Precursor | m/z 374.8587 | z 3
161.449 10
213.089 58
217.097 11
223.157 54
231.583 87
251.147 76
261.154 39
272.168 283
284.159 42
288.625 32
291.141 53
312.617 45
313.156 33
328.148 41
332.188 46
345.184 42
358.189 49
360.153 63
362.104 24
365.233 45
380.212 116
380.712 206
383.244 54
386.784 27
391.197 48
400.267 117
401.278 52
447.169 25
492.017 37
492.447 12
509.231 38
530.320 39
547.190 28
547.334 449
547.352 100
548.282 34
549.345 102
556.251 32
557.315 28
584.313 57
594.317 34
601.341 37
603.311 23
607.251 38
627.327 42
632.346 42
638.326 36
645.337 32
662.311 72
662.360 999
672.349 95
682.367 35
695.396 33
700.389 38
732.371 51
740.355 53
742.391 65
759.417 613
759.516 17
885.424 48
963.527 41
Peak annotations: 272.168: y2+, 400.267: y3+, 547.334: y4+, 662.360: y5+, 759.417: y6+, 380.212: y6++, 383.244: y3-NH3+, 645.337: y5-NH3+, 742.391: y6-NH3+, 360.153: int DFP, 391.197: int DFK
Top candidate: TDFPDFKPR
How sure: 0.99
Chemical formula: C52H75N13O15
Matched intensity: 55%
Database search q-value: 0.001
Measured neutral mass: 1121.554 Da
Order not fixed by the main ion series: T1-F3, P8-R9

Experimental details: Species: Adineta vaga. Recorded for this sample: material: whole animal soluble protein extract. The sample was digested using trypsin. The mass spectrometer was timsTOF Pro.